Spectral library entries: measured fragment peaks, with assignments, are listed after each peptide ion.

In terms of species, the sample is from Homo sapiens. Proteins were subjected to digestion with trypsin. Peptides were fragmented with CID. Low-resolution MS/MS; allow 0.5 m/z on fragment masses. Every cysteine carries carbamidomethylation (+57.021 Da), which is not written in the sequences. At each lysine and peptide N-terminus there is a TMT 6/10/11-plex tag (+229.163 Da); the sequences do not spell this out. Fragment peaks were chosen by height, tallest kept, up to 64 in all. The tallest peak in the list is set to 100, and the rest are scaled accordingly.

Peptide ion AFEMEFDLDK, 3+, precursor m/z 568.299
229.06, 10%
263.17, 16%
302.76, 19% y3 2+
354.34, 5%
359.22, 11% y1-NH3
360.49, 7%
374.30, 7%
376.15, 88% y1
377.20, 17% y1 iso1
389.12, 5%
419.26, 11% b5 2+
424.98, 7%
433.81, 18% y5 2+
444.88, 5%
447.11, 10%
472.94, 6%
481.32, 6%
489.96, 11%
491.23, 100% y2
492.33, 39% y2 iso1
493.10, 22%
493.72, 6%
494.54, 8%
501.17, 8%
510.27, 14%
523.20, 13%
524.27, 96%
535.29, 12%
546.19, 13%
547.16, 9%
550.04, 36% b7 2+
550.82, 20%
551.70, 8%
553.76, 6%
556.17, 14%
559.39, 8%
560.27, 7%
561.60, 5%
562.76, 8%
577.73, 14%
590.03, 10%
593.26, 11%
602.01, 6%
604.23, 25% y3
605.11, 8% y3 iso1
606.47, 31% b8 2+
607.14, 29%
608.49, 8%
646.66, 5%
654.93, 18%
664.32, 13% b9 2+
708.10, 8%
717.23, 5%
719.23, 21% y4
753.71, 6%
760.40, 13%
773.65, 6%
837.25, 35% b5
838.18, 29%
857.38, 7%
934.37, 30%
984.30, 6% b6
1099.40, 24% b7
1100.35, 39%
Posterior probability: 99%

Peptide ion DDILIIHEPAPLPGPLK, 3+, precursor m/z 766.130
351.23, 4%
370.91, 36% y5 2+
376.30, 12% y1
379.29, 8%
380.21, 6%
460.20, 8% b2
476.20, 15%
489.75, 8%
511.45, 6% y8 2+
525.59, 51% b7 2+
560.07, 39% y9 2+
575.78, 6%
576.45, 5%
586.39, 9% y3
587.39, 4% y3 iso1
589.75, 83% b8 2+
590.45, 80%
624.64, 8% y10 2+
638.68, 30% b9 2+
643.46, 9% y4
644.44, 4% y4 iso1
660.39, 5%
673.83, 49% b10 2+
674.60, 50%
686.25, 7% b4
687.33, 5%
693.12, 19% y11 2+
694.20, 4%
719.20, 4%
722.23, 10% b11 2+
723.12, 8%
740.40, 100% y5
741.50, 43% y5 iso1
742.75, 8%
749.64, 9% y12 2+
751.01, 6%
754.41, 6%
755.80, 5%
779.29, 45% b12 2+
799.35, 27% b5
800.62, 16%
827.78, 4%
853.29, 3%
856.05, 6% b14 2+
856.80, 6%
911.51, 4%
912.50, 36% b6
913.53, 24% b6 iso1
914.80, 5%
919.40, 8%
950.56, 33% y7
951.57, 31%
952.67, 7%
962.30, 5%
1021.71, 5% y8
1022.61, 4%
1049.58, 12% b7
1050.68, 7% b7 iso1
1118.73, 51% y9
1120.04, 56%
1178.64, 24% b8
1179.67, 24%
1180.71, 9%
1346.83, 4% b10
Posterior probability: 99%

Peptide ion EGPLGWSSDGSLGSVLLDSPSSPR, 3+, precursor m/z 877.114
272.21, 5%
359.24, 10% y3 or b1
543.29, 48% y5
544.25, 14% y5 iso1
626.41, 11% b4
630.29, 33% y6
631.31, 11% y6 iso1
652.20, 6%
683.26, 6% b5
699.41, 13%
727.31, 12% y7-H2O or y15-H2O 2+
728.38, 13%
736.56, 5% y15 2+
737.39, 10%
745.23, 36% y7
746.26, 18% y7 iso1
747.33, 5%
771.45, 22% b14-H2O 2+
772.27, 12%
775.88, 13%
781.03, 9%
802.68, 5%
812.10, 6%
821.18, 81% b15-H2O 2+
824.87, 6%
830.14, 12% b15 2+
837.67, 5% y17 2+
838.84, 9%
840.42, 9% y8-H2O
841.38, 9% y8-NH3
842.51, 9%
855.50, 6%
856.44, 9%
858.37, 25% y8
859.63, 24%
864.35, 8%
865.43, 21%
866.36, 6%
869.33, 21% b6
870.67, 5%
886.40, 12% b16 2+
887.13, 17%
934.49, 14% b17-H2O 2+ or b17-NH3 2+
943.41, 57% b17 2+
956.47, 9% b7
957.32, 6% b7 iso1
971.49, 28% y9
972.58, 16% y9 iso1
991.98, 6%
1001.35, 6%
1016.49, 5%
1035.57, 6%
1044.61, 100%
1127.11, 6%
1128.17, 6%
1136.30, 7%
1137.07, 7%
1158.61, 5% b9
1170.89, 9%
1171.61, 7%
1215.54, 7% b10
1216.69, 5% b10 iso1
1416.83, 5%
1659.99, 6%
Posterior probability: 99%